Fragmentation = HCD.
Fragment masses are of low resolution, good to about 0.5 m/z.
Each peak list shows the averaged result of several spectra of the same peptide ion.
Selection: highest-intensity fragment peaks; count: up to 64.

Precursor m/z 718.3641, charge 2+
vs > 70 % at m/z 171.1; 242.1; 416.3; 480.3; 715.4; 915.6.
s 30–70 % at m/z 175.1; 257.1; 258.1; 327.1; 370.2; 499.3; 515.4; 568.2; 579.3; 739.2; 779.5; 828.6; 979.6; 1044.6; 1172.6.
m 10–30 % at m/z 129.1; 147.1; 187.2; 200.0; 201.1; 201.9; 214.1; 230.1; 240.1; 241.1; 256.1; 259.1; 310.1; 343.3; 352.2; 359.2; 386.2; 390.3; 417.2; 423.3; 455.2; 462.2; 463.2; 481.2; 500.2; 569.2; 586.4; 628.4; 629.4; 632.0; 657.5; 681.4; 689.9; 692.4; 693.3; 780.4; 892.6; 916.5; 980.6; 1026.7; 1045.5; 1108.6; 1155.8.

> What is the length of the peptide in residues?
Number of residues: 14.

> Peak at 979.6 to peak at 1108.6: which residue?
The peaks are 129.0 apart, matching glutamate (E) with residue mass 129.0.

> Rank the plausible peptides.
{"AGAQESLSLVGTM[+15.9949]R": "almost certain"}

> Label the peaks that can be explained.
129.1 b2
175.1 y1
200.0 b3
390.3 y7^2+
423.3 y3
463.2 y4-NH3
480.3 y4
481.2 y4 M+1
579.3 y5
657.5 b7
692.4 y6
693.3 y6 M+1
779.5 y7
780.4 y7 M+1
892.6 y8
979.6 y9
980.6 y9 M+1
1108.6 y10